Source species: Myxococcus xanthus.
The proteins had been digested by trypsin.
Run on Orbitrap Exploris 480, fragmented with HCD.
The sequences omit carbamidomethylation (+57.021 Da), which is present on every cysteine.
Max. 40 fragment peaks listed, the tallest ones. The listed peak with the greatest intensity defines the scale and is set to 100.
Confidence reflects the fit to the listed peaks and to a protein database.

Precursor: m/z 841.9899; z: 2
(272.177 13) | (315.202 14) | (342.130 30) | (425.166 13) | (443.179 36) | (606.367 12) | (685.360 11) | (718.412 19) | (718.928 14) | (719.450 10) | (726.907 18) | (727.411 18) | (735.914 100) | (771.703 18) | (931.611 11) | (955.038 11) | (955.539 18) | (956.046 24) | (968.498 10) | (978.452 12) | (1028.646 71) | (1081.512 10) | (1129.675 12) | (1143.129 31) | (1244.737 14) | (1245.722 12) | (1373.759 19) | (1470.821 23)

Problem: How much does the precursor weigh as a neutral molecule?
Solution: The expression (m/z − 1.00728) × 2 evaluates to 1681.965 Da.

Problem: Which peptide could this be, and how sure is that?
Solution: LVPEDTPVLLAFQLK
Chance of being right: 99%

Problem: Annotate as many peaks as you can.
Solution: 735.914: y13++; 1028.646: y9; 443.179: internal PEDT; 342.130: internal PED; 1470.821: y13; 1373.759: y12; 727.411: y13-NH3++; 726.907: y13-H2O++; 1244.737: y11; 606.367: y5; 931.611: y8; 719.450: y6